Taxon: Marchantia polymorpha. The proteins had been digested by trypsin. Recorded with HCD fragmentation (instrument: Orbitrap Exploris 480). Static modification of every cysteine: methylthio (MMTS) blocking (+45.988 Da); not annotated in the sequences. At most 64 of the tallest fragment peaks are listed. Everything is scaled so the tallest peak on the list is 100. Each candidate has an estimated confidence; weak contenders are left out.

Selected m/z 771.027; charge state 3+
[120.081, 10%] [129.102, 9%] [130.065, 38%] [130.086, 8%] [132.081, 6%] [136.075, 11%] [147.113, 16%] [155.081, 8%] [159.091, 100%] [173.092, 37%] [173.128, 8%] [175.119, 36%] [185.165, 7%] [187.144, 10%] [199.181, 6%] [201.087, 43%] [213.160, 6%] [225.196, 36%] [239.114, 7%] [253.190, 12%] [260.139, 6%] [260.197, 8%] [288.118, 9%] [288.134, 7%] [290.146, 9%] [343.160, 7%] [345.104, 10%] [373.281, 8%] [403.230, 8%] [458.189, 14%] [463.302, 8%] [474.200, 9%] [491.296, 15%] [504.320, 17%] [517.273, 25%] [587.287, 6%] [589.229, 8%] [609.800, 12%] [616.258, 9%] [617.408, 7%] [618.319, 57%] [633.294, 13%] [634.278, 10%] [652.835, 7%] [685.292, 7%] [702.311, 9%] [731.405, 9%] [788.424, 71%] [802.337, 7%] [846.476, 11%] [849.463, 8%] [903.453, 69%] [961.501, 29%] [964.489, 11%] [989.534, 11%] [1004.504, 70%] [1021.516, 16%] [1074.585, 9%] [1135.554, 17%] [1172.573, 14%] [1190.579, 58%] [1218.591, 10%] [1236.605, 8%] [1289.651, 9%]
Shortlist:
1. AESSTGTWTTVWTDGLTNLDR, 0.90
Modifications: none; Chemical formula: C99H151N27O37; Calculated mass: 2310.0764 Da; Bonds covered: 13 of 20; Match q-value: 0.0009; From protein: Ribulose bisphosphate carboxylase large chain (rbcL, P06292); Precursor neutral mass: 2310.059 Da; Cleavage: one end was not made by the enzyme; Stretches of unproven order: A1-E2, S4-T10
Peak annotations: 159.091 imm(W), 788.424 y7, 1004.504 y9, 903.453 y8, 1190.579 y10, 618.319 y5, 201.087 b2, 173.092 a2, 175.119 y1, 517.273 y4, 458.189 b5-18, 1172.573 y10-18, 731.405 y6, 288.118 b3, 1289.651 y11, 616.258 b7-18, 290.146 y2, 403.230 y3, 802.337 b8-18, 288.134 internal TW, 343.160 internal NLD, 260.139 internal TW-28